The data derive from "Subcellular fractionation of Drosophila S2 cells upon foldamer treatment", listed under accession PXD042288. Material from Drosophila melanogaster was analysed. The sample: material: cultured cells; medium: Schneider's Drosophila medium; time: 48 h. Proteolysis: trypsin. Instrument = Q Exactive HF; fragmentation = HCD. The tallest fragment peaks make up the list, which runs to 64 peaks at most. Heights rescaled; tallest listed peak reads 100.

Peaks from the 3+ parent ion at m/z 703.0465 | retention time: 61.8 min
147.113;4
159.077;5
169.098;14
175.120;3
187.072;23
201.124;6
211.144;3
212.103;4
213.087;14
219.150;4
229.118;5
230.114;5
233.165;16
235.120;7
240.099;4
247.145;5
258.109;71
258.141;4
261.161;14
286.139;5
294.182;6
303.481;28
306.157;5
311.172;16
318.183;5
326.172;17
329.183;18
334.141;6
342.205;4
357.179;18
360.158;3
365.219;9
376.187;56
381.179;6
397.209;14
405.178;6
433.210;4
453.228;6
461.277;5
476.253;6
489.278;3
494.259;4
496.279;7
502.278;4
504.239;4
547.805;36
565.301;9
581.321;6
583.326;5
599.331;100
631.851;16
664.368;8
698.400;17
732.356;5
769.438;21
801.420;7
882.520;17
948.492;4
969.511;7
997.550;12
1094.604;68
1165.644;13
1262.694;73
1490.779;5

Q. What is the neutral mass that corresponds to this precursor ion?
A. Evaluating 3 × (m/z − 1.00728) gives 2106.118 Da.

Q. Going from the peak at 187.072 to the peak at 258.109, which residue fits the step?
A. The gap amounts to 71.037; the matching residue is alanine (A) at residue mass 71.037.

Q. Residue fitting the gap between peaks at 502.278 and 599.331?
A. Between the peaks lies a gap of 97.053, matching proline (P), for which the residue mass is 97.053.

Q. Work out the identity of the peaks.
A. 147.113 [y1], 294.182 [y2], 365.219 [y3], 502.278 [y4], 599.331 [y5], 698.400 [y6], 769.438 [y7], 882.520 [y8], 997.550 [y9], 1094.604 [y10], 547.805 [y10++], 1165.644 [y11], 583.326 [y11++], 1262.694 [y12], 631.851 [y12++], 187.072 [b2], 258.109 [b3], 357.179 [b4], 732.356 [b7], 240.099 [b3-H2O], 159.077 [a2], 230.114 [a3], 329.183 [a4], 169.098 [internal PA], 201.124 [internal LD-CO], 211.144 [internal LP], 213.087 [internal PD], 219.150 [internal VF-CO], 229.118 [internal LD], 233.165 [internal FL-CO], 235.120 [internal PH], 247.145 [internal VF], 261.161 [internal FL], 286.139 [internal DAV], 306.157 [internal PHA], 318.183 [internal AVF], 326.172 [internal DLP], 342.205 [internal LDL], 376.187 [internal FLD], 381.179 [internal PAPD], 397.209 [internal DLPA], 433.210 [internal DAVF], 453.228 [internal PHAF], 494.259 [internal PAPDL], 496.279 [internal PDLAV], 565.301 [internal PAPDLA]

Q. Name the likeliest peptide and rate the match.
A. ADAVFLDLPAPDLAVPHAFK
Estimated confidence: very strong, 99%

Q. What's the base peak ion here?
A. m/z 599.331 = y5; the last 5 residues (PHAFK), charge 1+.